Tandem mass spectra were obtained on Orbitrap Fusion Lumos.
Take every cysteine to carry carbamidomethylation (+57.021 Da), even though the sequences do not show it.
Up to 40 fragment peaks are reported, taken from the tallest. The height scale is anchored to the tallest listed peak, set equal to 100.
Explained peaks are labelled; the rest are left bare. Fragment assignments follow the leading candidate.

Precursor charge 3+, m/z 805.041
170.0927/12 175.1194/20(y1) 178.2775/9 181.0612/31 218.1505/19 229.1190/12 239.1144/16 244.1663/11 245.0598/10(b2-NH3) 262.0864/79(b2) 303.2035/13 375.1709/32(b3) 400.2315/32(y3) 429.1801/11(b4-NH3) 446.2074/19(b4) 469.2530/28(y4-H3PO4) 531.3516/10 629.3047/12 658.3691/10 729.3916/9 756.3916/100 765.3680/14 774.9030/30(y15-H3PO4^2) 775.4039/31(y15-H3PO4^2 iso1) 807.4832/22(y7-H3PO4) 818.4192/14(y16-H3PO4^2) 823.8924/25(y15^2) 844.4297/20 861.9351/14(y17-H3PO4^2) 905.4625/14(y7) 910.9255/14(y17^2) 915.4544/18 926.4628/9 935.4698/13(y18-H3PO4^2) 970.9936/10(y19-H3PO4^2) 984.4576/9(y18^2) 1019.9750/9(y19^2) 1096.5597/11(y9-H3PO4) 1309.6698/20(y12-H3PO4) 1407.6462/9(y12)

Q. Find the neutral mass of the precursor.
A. 2412.101 Da, which is the difference m/z − 1.00728 multiplied by 3.

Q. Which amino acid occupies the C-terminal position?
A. It is arginine (R).

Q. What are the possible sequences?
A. NM[Oxidation]LAFSSPAAGGVCEPLKS[Phospho]PQR 0.99

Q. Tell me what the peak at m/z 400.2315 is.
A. That peak, m/z 400.2315, is y3: the last 3 residues (PQR), charge 1+.

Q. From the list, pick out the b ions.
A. b2, b3 and b4.

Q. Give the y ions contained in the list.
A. y1, y3, y7, y12, y15, y17, y18 and y19.